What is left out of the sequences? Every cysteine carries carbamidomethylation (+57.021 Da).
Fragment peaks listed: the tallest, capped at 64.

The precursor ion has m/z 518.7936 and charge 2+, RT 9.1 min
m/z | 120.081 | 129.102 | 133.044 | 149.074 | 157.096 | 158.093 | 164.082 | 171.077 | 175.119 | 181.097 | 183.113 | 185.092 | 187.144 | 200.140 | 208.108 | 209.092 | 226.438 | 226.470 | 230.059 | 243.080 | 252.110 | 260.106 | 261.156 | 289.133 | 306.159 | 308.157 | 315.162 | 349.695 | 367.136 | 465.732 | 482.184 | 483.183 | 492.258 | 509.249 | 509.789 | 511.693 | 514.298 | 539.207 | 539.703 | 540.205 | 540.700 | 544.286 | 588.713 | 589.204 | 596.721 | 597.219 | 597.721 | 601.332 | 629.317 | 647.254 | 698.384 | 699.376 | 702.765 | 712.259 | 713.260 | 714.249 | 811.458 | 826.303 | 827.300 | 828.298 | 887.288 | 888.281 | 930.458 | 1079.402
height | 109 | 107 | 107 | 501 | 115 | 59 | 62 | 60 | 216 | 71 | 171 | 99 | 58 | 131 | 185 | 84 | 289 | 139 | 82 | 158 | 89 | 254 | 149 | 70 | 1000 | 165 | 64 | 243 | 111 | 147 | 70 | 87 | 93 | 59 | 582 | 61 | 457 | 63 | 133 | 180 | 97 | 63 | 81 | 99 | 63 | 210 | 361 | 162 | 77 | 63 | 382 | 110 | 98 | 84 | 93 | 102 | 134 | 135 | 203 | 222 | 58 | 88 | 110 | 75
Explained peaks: 261.156 is y3 +GGK, 514.298 is y6 +PGV, 601.332 is y7 +S, 698.384 is y8 +P, 349.695 is y8++, 129.102 is y1-H2O, 208.108 is b2-H2O, 209.092 is b2-NH3, 509.789 is prec-H2O++
First choice: QPLPSPGVGGK
Est. probability: 99%
Elemental formula: C46H77N13O14
Monoisotopic mass: 1035.5713 Da
Share of listed intensity explained: 23%
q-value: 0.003
Source protein: Collagen alpha-3(VI) chain (COL6A3, P12111)
Measured neutral mass: 1035.573 Da
Peptide ends: one end was not made by the enzyme
Order not shown by the fragments: Q1-L3, P6-V8, G9-K11

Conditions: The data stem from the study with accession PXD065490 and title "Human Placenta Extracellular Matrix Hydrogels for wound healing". Biological source: Homo sapiens. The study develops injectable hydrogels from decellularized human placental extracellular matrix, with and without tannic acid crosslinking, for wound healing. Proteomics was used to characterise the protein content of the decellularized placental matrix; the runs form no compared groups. Experimental condition: material: decellularized placental extracellular matrix. Proteins were digested with trypsin. Instrument: Orbitrap Exploris 480.